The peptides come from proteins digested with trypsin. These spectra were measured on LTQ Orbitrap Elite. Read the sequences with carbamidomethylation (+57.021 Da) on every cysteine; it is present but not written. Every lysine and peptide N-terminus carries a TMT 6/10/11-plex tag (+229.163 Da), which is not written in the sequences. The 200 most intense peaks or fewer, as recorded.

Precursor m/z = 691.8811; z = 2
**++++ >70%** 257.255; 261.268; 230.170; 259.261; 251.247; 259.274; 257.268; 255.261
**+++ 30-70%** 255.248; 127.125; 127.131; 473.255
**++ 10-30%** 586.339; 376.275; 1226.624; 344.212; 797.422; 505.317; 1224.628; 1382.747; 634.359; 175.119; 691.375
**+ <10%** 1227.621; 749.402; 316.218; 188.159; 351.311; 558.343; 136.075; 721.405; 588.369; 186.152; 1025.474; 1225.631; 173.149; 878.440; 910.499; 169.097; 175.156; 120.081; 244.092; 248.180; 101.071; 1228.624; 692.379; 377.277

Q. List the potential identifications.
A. {"NEIYEEK": "secure"}

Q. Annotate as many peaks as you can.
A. y_1 = 376.275; y_2 = 505.317; y_3 = 634.359; y_4 = 797.422; y_5 = 910.499; b_1 = 344.212; b_2 = 473.255; b_3 = 586.339; b_4 = 749.402; b_5 = 878.440; a_1 = 316.218; a_3 = 558.343; a_4 = 721.405; prec = 1382.747; imm. Y = 136.075; whole tag = 230.170; tag reporter = 127.125; tag reporter = 127.131; y_1 isotope = 377.277

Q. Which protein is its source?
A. fatty acid amide hydrolase (MGAL_10B052850, A0A8B6CGZ5), residues 256 to 262.

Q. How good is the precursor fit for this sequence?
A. Calculated m/z: 691.8820; error: -1.3 ppm.

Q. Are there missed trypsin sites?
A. No.

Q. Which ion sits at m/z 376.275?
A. The peak at m/z 376.275 comes from y_1, that is, the last residue (K), charge 1+.